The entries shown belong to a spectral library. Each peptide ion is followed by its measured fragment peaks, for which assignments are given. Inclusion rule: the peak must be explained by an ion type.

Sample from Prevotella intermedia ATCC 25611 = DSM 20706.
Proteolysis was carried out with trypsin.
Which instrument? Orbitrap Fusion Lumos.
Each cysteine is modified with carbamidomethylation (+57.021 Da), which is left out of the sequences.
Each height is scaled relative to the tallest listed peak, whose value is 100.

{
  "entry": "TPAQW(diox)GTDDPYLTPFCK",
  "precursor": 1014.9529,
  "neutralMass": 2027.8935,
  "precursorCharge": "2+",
  "x": [129.102, 136.076, 159.092, 169.097, 171.113, 199.108, 200.103, 217.133, 245.128, 252.134, 270.145, 289.133, 297.156, 307.143, 370.208, 398.204, 405.159, 454.212, 551.265, 634.301, 635.291, 652.312, 765.396, 911.430, 1004.393, 1025.511, 1413.631, 1414.633],
  "height": [5, 7, 6, 5, 16, 24, 6, 5, 8, 11, 23, 5, 17, 41, 5, 21, 13, 9, 100, 5, 5, 27, 10, 5, 8, 29, 6, 7],
  "ann": ["y1-H2O", "Imm-Y", "Imm-W", "int(PA)", "a2", "b2", "int(AQ)", "int(PF-CO)", "int(PF)", "b3-H2O", "b3", "y2-H2O", "int(PAQ)", "y2", "a4", "b4", "int(PFC)", "y3", "y4", "y5-H2O", "y5-NH3", "y5", "y6", "y7-NH3", "b9", "y8", "y12", "y12 iso1"]
}
Confidence: fairly confident, 90%